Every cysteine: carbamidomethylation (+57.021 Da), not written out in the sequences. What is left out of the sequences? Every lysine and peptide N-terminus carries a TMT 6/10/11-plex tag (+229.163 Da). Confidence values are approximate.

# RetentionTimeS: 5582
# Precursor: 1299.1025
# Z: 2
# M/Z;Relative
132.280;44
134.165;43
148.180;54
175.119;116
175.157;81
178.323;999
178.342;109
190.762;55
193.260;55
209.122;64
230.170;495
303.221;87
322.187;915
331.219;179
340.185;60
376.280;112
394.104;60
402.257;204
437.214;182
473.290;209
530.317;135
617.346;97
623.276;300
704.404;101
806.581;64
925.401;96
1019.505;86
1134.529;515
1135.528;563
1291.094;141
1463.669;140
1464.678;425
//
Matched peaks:
175.119  y1+ +R
322.187  y2+ +F
437.214  y3+ +D
623.276  y5+ +AD
1463.669  y12+
331.219  b1+ +T
402.257  b2+ +A
473.290  b3+ +A
530.317  b4+ +G
617.346  b5+ +S
1019.505  b8+ +SWE
1134.529  b9+ +D
303.221  a1+
230.170  tag ion
1135.528  b9+ iso1
Leading candidate: TAAGSSWEDPSLLEWDADDFR - high, 99%
Modifications: only the fixed ones
Elemental formula: C112[13C]4H166N27[15N]O40
Bonds covered: 11 of 20
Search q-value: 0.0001
Precursor neutral mass: 2596.190 Da

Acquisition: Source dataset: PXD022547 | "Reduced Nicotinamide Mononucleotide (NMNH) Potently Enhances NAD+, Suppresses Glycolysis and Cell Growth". This one is from Homo sapiens. Sample conditions: material: cultured cells. Cleaved with trypsin. MS instrument: Orbitrap Fusion Lumos | fragmentation: HCD.